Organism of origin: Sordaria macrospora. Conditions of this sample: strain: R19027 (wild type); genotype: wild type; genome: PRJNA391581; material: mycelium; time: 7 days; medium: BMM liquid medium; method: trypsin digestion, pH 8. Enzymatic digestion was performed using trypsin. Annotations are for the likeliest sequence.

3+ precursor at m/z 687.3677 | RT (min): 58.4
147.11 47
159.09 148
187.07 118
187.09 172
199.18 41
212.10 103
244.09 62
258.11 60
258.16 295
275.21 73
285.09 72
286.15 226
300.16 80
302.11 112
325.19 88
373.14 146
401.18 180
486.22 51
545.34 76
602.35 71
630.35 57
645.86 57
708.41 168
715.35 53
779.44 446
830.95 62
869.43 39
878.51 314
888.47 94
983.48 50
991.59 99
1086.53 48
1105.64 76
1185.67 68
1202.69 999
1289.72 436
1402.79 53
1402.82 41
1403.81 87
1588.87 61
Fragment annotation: 147.11 y1, 275.21 y2, 545.34 y5, 708.41 y6, 779.44 y7, 878.51 y8, 991.59 y9, 1105.64 y10, 1202.69 y11, 1289.72 y12, 1402.82 y13, 1588.87 y15, 286.15 b2, 401.18 b3, 1185.67 y11-NH3, 258.16 a2, 187.07 int DA, 212.10 int PN, 244.09 int DAG, 300.16 int GEL, 302.11 int WD, 325.19 int PNL, 373.14 int DAGE, 159.09 immonium W
Candidate peptides:
* VWDAGELSPNLVAYNGVKK: confident
Modified residues: none
Calculated mass: 2059.0738 Da
Precursor mass error: +3.6 ppm
Source protein: Uncharacterized protein (SMACR_07479, A0A8S8ZFE8)
Organism: Sordaria macrospora
Observed mass: 2059.081 Da
Stretches of unproven order: V1-W2, G5-E6, N15-V17